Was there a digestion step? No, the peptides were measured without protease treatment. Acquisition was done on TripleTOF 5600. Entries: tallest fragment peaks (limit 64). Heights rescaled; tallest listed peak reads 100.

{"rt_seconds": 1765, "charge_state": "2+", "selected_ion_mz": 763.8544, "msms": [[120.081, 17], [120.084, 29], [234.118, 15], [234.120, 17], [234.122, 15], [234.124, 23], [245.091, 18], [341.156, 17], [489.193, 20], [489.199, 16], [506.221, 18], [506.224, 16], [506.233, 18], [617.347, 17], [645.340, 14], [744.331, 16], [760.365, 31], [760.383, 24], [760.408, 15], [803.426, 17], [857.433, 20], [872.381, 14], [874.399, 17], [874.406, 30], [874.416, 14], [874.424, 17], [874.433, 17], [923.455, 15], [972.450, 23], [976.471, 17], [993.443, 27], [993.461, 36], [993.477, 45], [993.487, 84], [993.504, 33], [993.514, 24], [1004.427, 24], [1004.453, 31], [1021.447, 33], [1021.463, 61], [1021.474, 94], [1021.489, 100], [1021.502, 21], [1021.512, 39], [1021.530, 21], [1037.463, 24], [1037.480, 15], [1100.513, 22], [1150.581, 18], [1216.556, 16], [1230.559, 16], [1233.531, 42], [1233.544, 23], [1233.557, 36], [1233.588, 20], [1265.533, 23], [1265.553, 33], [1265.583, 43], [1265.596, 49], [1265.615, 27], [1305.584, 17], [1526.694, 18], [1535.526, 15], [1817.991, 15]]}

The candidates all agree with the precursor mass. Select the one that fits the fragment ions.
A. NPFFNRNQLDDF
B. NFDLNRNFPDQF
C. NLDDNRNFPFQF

It's B: NFDLNRNFPDQF.

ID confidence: 99%
Ion assignments:
120.081  imm(F)
234.124  a(2)
245.091  b(2)-NH3
489.199  y(4)-NH3
506.224  y(4)
760.365  b(6)
874.416  b(7)
923.455  y(7)
993.487  a(8)
1004.453  b(8)-NH3
1021.489  b(8)
1037.480  y(8)
1100.513  b(9)-H2O
1150.581  y(9)
1216.556  b(10)-NH3
1233.557  b(10)
1265.596  y(10)
1526.694  precursor